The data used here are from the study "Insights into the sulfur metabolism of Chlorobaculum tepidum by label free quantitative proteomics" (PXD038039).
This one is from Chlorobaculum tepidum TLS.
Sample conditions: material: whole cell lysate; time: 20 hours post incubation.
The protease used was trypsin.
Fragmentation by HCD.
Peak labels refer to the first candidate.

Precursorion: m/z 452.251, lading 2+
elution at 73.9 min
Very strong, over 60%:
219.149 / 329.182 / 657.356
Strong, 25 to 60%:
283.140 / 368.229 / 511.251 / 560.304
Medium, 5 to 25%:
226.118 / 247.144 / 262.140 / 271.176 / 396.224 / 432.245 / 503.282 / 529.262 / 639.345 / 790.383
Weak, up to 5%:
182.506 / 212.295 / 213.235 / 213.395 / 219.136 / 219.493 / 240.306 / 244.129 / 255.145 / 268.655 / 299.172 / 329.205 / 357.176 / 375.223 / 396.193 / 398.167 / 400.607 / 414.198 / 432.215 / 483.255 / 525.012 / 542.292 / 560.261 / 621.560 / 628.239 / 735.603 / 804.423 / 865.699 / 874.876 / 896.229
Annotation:
m/z 262.140: y2 +DK
m/z 375.223: y3 +I
m/z 432.245: y4 +G
m/z 503.282: y5 +A
m/z 560.304: y6 +G
m/z 657.356: y7 +P
m/z 329.182: y7^2
m/z 804.423: y8 +F
m/z 247.144: b2 +VF
m/z 244.129: y2-18
m/z 542.292: y6-18
m/z 639.345: y7-18
m/z 219.149: a2
m/z 226.118: int(PGA)
m/z 283.140: int(PGAG)
m/z 299.172: int(GAGI)
m/z 357.176: int(AGID)
m/z 396.224: int(PGAGI)
m/z 511.251: int(PGAGID)
Proposed peptide: VFPGAGIDK (confidence 99%)
Modified residues: none | Molecular formula: C42H66N10O12 | Explained intensity: 83% | Bonds covered: 7 of 8 | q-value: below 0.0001 | Organism: Chlorobaculum tepidum | Neutral mass: 902.487 Da | Stretches of unproven order: D8-K9